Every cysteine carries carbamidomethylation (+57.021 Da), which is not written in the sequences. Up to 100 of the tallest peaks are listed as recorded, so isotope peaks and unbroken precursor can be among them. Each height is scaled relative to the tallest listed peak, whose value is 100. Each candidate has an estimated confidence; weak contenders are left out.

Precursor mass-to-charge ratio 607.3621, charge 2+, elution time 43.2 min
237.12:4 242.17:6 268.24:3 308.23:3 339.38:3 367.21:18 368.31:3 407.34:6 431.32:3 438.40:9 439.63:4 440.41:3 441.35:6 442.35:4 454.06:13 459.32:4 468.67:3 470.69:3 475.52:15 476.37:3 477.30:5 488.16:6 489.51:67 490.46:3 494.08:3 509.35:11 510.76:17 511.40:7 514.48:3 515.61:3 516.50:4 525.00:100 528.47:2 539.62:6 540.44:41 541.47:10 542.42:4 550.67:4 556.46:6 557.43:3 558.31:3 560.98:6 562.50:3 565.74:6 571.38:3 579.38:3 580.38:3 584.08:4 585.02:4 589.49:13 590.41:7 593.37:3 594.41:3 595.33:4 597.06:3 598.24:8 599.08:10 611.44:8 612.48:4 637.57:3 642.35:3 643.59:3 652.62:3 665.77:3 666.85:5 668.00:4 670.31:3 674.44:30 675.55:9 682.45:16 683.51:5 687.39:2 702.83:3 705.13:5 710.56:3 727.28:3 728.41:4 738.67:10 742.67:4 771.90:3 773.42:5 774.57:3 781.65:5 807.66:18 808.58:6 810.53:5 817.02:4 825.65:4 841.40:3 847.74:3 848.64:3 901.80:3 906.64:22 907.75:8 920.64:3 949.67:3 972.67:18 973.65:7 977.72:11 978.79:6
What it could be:
1) LQAKVPGLVAAF	secure
Mods: none
Molecular formula: C58H96N14O14
Precursor error: -11.0 ppm
Intensity explained: 51%
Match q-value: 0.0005
Taxon: Bacillus subtilis
Explained peaks: b11^2 = 525.00 | b10^2 = 489.51 | b5 = 540.44 | y7 = 674.44 | b9 = 906.64 | y10 = 972.67 | b8 = 807.66 | b9^2 = 454.06 | b10 = 977.72 | b5 isotope = 541.47 | y7 isotope = 675.55 | b9 isotope = 907.75 | y10 isotope = 973.65 | b2 = 242.17 | b4 = 441.35 | y4 = 407.34 | b10 isotope = 978.79 | b8 isotope = 808.58 | y2 = 237.12 | y3 = 308.23 | b6 = 637.57

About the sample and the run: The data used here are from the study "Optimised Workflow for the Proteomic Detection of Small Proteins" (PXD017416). Organism of origin: Bacillus subtilis subsp. subtilis str. 168. Enzymatic digestion was performed using trypsin. The technique used to fragment the peptides was CID. Fragment m/z values are accurate only to about 0.5.